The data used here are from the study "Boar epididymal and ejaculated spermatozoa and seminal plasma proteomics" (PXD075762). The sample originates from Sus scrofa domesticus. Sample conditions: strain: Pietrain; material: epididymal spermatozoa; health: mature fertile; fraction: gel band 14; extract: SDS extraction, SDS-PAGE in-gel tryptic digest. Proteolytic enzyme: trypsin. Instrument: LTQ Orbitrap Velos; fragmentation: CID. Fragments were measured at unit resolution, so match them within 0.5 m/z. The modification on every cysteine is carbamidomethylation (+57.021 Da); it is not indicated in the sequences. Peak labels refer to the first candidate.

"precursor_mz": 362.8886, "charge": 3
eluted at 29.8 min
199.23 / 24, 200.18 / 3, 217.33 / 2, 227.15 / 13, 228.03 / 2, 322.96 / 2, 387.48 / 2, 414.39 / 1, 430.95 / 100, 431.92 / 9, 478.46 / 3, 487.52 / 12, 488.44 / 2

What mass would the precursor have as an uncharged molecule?
In daltons, 1085.644, from (m/z − 1.00728) × 3.

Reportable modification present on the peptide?
Negative.

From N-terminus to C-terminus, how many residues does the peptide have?
Length: 9 residues.

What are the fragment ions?
322.96 [y5++] | 430.95 [y7++ +SE] | 487.52 [y8++ +I] | 227.15 [b2 +LI] | 478.46 [y8-H2O++] | 199.23 [a2]

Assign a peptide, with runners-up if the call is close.
LISEVIREK (0.99)

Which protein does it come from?
Glycerol-3-phosphate dehydrogenase [NAD(+)] (A0A8D0YWL6), residues 129 to 137 (other genes whose proteins hold it: 3).

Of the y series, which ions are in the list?
y5, y7 and y8.

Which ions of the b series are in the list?
b2.